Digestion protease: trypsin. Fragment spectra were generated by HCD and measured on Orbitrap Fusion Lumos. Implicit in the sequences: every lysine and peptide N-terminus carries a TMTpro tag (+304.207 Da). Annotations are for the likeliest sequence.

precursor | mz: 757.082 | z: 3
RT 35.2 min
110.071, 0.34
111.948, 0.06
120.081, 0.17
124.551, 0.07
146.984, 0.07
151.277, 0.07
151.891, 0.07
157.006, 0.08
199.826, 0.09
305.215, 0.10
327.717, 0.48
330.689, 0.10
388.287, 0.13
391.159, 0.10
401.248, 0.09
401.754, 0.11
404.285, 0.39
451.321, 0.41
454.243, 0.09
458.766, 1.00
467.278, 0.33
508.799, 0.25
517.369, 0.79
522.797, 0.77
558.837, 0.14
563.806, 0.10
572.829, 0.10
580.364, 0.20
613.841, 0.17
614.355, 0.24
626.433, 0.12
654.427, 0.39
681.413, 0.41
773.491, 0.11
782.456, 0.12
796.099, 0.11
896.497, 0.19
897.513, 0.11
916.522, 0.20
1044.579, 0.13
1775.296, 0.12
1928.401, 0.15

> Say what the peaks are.
451.321: y1 +K | 580.364: y2 +E | 681.413: y3 +T | 782.456: y4 +T | 896.497: y5 +N | 563.806: y7^2 +TE | 404.285: b1 +V | 517.369: b2 +L | 654.427: b3 +H | 327.717: b3^2 | 401.248: b4^2 +F | 916.522: b5 +D | 458.766: b5^2 | 1044.579: b6 +Q | 522.797: b6^2 | 613.841: b8-18^2 | 626.433: a3 | 391.159: internal-FDQ | 110.071: imm. H | 120.081: imm. F | 305.215: tag ion

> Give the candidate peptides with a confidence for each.
* VLHFDQVTENTTEK [99%]

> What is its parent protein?
Serpin B4 (SERPINB4, P48594), residues 56 to 69.

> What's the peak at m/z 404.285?
m/z 404.285 corresponds to b1, i.e. the first residue (V), charge 1+.

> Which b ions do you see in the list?
b1, b2, b3, b4, b5 and b6.